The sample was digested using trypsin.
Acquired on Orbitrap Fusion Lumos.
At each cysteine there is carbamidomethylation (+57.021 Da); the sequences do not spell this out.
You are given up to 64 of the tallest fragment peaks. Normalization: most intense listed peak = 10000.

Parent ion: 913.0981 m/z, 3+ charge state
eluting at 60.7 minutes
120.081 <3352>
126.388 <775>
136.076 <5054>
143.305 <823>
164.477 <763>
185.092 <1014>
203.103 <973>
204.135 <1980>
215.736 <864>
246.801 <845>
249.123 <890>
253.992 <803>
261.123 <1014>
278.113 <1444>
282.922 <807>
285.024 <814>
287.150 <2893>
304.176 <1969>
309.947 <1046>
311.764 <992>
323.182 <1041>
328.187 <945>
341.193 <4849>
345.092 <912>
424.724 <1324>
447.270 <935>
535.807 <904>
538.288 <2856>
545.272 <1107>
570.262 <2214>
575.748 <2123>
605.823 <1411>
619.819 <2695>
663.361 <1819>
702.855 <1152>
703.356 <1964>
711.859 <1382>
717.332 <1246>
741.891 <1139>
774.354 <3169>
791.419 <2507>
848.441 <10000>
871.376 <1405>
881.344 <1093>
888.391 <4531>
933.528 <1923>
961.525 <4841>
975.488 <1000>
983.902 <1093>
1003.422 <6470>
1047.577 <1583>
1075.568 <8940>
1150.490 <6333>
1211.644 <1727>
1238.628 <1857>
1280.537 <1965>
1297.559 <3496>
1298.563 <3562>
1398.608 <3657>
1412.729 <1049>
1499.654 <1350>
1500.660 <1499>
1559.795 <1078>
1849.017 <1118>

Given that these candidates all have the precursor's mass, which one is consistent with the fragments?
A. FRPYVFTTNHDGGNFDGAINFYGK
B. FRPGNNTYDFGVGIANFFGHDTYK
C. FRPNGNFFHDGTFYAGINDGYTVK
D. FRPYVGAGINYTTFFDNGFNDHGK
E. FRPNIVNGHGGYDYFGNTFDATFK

D, peptide FRPYVGAGINYTTFFDNGFNDHGK.

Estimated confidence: 99%
Fragment assignments: 120.081 imm F; 136.076 imm Y; 185.092 int. TT-H2O; 203.103 int. TT; 204.135 y(2); 249.123 int. TF; 261.123 int. PY; 278.113 int. NY; 287.150 b(2)-NH3; 304.176 b(2); 323.182 b(5)-H2O++; 341.193 y(3); 424.724 b(8)++; 538.288 b(10)++; 545.272 int. PYVGAG; 570.262 y(5); 575.748 y(10)++; 619.819 b(11)++; 663.361 b(5); 703.356 b(6)-NH3; 711.859 b(13)-H2O++; 717.332 y(6); 774.354 y(7); 791.419 b(7); 848.441 b(8); 871.376 y(8)-NH3; 888.391 y(8); 933.528 a(9); 961.525 b(9); 1003.422 y(9); 1047.577 a(10); 1075.568 b(10); 1150.490 y(10); 1238.628 b(11); 1280.537 y(11)-NH3; 1297.559 y(11); 1298.563 y(11) isotope; 1398.608 y(12); 1499.654 y(13); 1500.660 y(13) isotope